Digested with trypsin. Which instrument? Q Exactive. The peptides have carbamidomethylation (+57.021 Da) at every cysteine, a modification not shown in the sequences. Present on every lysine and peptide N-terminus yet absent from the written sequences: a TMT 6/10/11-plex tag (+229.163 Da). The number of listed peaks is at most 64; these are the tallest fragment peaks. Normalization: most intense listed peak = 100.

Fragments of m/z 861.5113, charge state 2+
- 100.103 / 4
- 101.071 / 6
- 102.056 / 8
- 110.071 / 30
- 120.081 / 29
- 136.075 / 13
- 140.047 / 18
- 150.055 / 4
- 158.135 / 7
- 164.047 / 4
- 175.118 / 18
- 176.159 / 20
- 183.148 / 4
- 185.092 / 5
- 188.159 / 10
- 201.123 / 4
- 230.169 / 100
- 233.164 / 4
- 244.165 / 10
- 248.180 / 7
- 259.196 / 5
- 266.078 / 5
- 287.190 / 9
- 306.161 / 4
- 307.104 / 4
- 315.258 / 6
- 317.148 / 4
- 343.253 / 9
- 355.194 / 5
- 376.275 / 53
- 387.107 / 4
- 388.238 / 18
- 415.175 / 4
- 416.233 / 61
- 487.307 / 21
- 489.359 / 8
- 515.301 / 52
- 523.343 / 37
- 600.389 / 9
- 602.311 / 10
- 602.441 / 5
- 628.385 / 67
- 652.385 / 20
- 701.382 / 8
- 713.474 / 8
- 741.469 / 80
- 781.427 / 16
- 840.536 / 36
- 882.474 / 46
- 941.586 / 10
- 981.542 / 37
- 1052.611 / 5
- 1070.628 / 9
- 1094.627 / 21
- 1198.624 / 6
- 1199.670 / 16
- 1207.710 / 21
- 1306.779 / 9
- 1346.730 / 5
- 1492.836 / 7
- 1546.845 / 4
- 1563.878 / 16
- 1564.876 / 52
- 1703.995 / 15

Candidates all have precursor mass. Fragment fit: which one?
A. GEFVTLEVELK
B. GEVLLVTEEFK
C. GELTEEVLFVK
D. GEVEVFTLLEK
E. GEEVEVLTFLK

Answer: B

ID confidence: 0.99
Peak identities: 102.056 is E immonium, 120.081 is F immonium, 201.123 is internal VT, 230.169 is cleaved tag, 259.196 is a1, 287.190 is b1, 376.275 is y1, 388.238 is a2, 416.233 is b2, 487.307 is a3, 515.301 is b3, 523.343 is y2, 600.389 is a4, 628.385 is b4, 652.385 is y3, 713.474 is a5, 741.469 is b5, 781.427 is y4, 840.536 is b6, 882.474 is y5, 941.586 is b7, 981.542 is y6, 1052.611 is b8-H2O, 1070.628 is b8, 1094.627 is y7, 1199.670 is b9, 1207.710 is y8, 1306.779 is y9, 1346.730 is b10